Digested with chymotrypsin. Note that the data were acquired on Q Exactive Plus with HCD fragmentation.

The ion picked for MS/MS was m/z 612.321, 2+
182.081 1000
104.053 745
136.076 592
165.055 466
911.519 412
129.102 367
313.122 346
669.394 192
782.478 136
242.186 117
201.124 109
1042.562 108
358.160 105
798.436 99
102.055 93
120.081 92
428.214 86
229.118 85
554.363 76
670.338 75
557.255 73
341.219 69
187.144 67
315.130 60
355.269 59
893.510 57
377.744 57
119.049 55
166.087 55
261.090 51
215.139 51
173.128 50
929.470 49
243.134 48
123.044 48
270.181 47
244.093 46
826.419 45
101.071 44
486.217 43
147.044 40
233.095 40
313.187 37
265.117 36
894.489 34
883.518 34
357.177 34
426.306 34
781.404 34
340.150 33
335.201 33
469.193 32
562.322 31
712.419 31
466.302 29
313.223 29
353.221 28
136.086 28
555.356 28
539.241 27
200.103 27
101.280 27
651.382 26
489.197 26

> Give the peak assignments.
182.081 is y1; 313.122 is y2; 242.186 is b2; 355.269 is b3; 426.306 is b4; 554.363 is b5; 669.394 is b6; 335.201 is b6²⁺; 782.478 is b7; 911.519 is b8; 1042.562 is b9; 651.382 is b6-H2O; 893.510 is b8-H2O; 894.489 is b8-NH3; 200.103 is AQ internal; 201.124 is DL-CO internal; 215.139 is LE-CO internal; 229.118 is DL internal; 233.095 is EM-CO internal; 243.134 is LE internal; 244.093 is QD internal; 261.090 is EM internal; 313.187 is IAQ internal; 313.223 is KIA internal; 315.130 is AQD internal; 340.150 is DLE-H2O internal; 357.177 is QDL internal; 358.160 is DLE internal; 428.214 is IAQD internal; 486.217 is QDLE internal; 101.071 is imm(Q); 102.055 is imm(E); 104.053 is imm(M); 136.076 is imm(Y)

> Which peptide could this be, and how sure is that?
LKIAQDLEMY (99%)

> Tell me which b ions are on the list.
b2, b3, b4, b5, b6, b7, b8 and b9.